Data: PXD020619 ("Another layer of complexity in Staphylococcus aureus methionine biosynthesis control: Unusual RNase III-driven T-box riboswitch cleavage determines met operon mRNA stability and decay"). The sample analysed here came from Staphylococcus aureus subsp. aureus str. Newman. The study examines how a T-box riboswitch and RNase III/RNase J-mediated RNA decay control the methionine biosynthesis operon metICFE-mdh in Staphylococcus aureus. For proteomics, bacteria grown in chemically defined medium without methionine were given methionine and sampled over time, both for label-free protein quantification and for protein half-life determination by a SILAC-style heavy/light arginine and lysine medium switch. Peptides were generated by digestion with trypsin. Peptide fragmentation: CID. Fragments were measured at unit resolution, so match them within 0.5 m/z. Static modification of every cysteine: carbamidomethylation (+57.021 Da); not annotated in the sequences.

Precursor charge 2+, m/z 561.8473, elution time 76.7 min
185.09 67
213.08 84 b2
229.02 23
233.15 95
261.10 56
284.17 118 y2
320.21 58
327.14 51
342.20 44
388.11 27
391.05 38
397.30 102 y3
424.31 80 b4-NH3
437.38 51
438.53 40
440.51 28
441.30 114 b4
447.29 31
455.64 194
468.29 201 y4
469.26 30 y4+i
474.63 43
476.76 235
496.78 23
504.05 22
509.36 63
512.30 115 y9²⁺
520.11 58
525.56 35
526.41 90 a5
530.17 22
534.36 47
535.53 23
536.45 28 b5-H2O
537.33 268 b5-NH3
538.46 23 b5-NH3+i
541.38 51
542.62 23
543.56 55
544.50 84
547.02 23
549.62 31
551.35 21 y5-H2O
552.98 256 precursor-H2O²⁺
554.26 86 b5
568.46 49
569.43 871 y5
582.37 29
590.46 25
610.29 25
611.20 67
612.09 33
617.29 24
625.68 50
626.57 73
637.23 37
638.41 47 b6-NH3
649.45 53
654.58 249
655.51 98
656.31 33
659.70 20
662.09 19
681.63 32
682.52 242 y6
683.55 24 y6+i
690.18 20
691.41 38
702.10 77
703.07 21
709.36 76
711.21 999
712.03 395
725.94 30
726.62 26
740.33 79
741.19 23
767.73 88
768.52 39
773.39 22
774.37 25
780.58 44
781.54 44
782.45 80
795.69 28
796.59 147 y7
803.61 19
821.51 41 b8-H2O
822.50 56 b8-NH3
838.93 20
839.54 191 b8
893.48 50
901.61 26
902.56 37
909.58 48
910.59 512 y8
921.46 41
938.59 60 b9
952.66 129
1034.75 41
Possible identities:
- VLNNITAIVR[+10.0083] (high)
Modified residues: a heavy SILAC label on R10 | Intensity explained: 43% | Bonds covered: 9 of 9 | From protein: Proline--tRNA ligase (proS, A6QGG3) | Residues: 49-58 | Taxon: Staphylococcus aureus | Neutral mass: 1121.680 Da | Residues the ladder does not order: none